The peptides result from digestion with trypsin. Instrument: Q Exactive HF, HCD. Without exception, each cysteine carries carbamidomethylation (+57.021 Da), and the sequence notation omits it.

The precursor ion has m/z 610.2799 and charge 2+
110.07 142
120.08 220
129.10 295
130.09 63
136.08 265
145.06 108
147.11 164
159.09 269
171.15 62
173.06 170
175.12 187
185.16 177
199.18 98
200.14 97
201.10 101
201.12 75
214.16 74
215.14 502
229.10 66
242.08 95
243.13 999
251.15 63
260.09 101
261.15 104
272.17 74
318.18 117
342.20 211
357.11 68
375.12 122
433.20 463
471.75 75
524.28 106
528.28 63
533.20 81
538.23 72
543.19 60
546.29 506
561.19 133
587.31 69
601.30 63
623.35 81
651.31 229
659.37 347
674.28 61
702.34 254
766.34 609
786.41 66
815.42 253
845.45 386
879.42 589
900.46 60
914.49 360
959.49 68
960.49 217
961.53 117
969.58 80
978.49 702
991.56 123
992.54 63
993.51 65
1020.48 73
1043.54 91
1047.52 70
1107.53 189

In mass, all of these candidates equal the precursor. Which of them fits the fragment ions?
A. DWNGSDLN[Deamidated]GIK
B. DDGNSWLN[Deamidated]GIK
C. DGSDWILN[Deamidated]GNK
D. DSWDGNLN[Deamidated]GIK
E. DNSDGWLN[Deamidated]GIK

C; DGSDWILN[Deamidated]GNK.

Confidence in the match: high
Peak identities: 129.10 y1-H2O, 130.09 y1-NH3, 145.06 a2, 147.11 y1, 159.09 imm(W), 173.06 b2, 242.08 b3-H2O, 260.09 b3, 261.15 y2, 318.18 y3, 342.20 ILN[Deamidated] internal, 357.11 b4-H2O, 375.12 b4, 433.20 y4, 528.28 DWIL internal, 533.20 a5, 543.19 b5-H2O, 546.29 y5, 561.19 b5, 659.37 y6, 674.28 b6, 845.45 y7, 960.49 y8, 1047.52 y9